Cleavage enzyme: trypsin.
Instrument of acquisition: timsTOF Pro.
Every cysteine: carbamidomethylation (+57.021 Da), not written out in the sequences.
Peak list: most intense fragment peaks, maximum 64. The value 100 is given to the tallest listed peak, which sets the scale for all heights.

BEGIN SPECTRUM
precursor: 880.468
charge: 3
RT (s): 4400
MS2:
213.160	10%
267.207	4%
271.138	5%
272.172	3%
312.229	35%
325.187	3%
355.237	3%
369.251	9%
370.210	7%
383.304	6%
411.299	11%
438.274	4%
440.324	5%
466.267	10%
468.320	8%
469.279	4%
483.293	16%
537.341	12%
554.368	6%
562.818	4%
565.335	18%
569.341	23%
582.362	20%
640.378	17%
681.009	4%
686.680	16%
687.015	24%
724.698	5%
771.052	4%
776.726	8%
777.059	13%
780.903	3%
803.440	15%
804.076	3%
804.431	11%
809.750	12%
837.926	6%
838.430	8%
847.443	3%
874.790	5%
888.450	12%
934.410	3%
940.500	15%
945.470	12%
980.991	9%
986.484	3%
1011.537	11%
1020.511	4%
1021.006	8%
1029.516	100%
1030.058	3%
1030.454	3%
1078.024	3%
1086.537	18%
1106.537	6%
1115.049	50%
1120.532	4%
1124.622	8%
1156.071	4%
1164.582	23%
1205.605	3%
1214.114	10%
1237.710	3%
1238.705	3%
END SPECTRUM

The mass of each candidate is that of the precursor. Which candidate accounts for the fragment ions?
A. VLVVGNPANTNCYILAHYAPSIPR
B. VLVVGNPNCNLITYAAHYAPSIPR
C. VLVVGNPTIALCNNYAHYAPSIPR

Option A, VLVVGNPANTNCYILAHYAPSIPR.

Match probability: 99%
Peak assignments:
m/z 272.172: y2
m/z 569.341: y5
m/z 640.378: y6
m/z 803.440: y7
m/z 940.500: y8
m/z 1011.537: y9
m/z 1124.622: y10
m/z 562.818: y10²⁺
m/z 1237.710: y11
m/z 780.903: y13²⁺
m/z 837.926: y14²⁺
m/z 888.450: y15²⁺
m/z 945.470: y16²⁺
m/z 980.991: y17²⁺
m/z 1029.516: y18²⁺
m/z 1086.537: y19²⁺
m/z 1115.049: y20²⁺
m/z 1164.582: y21²⁺
m/z 776.726: y21³⁺
m/z 1214.114: y22²⁺
m/z 809.750: y22³⁺
m/z 847.443: y23³⁺
m/z 213.160: b2
m/z 312.229: b3
m/z 411.299: b4
m/z 468.320: b5
m/z 582.362: b6
m/z 1020.511: y18-H2O²⁺
m/z 1021.006: y18-NH3²⁺
m/z 1078.024: y19-NH3²⁺
m/z 1106.537: y20-NH3²⁺
m/z 1156.071: y21-NH3²⁺
m/z 1205.605: y22-NH3²⁺
m/z 565.335: b6-NH3
m/z 383.304: a4
m/z 440.324: a5
m/z 554.368: a6
m/z 874.790: prec-NH3³⁺
m/z 271.138: internal-VGN
m/z 369.251: internal-LVVG
m/z 370.210: internal-VVGN
m/z 777.059: y21³⁺ iso1
m/z 838.430: y14²⁺ iso1
m/z 1238.705: y11 iso1